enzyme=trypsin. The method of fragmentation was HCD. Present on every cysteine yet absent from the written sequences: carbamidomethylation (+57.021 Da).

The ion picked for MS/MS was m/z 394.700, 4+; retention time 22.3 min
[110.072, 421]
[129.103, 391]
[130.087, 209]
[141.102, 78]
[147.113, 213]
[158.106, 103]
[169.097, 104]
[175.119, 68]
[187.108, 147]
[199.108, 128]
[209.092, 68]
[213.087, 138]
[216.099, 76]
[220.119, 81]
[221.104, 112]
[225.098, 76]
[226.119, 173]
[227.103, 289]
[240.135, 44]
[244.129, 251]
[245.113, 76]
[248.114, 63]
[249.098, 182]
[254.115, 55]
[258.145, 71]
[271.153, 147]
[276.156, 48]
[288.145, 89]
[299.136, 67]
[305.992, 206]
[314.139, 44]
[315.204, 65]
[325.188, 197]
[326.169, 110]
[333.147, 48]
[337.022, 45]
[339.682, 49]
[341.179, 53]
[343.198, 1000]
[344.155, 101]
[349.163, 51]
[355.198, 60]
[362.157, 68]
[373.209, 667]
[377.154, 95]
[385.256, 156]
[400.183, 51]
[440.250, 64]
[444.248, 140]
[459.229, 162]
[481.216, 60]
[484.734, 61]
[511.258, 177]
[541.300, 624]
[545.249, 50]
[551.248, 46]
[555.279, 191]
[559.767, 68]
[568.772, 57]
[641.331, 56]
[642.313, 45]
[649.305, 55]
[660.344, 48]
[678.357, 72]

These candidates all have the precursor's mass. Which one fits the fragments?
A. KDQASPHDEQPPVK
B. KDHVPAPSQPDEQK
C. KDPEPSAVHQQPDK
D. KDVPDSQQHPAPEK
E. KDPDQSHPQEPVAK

Candidate D.

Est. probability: 99%
Peak annotations: 110.072: imm. H, 129.103: y1-H2O, 130.087: y1-NH3, 141.102: int. PA-CO, 147.113: y1, 169.097: int. PA, 187.108: y3++, 213.087: int. PD, 216.099: int. SQ, 226.119: b2-H2O, 227.103: b2-NH3, 244.129: b2, 258.145: y2-H2O, 271.153: y5++, 276.156: y2, 315.204: a3, 325.188: b3-H2O, 326.169: b3-NH3, 339.682: y6++, 343.198: b3, 344.155: int. SQQ, 355.198: y3-H2O, 373.209: y3, 440.250: b4, 444.248: y4, 459.229: y8-NH3++, 481.216: int. SQQH, 511.258: y9++, 541.300: y5, 555.279: b5, 559.767: y10-H2O++, 568.772: y10++, 642.313: b6, 660.344: y6-H2O, 678.357: y6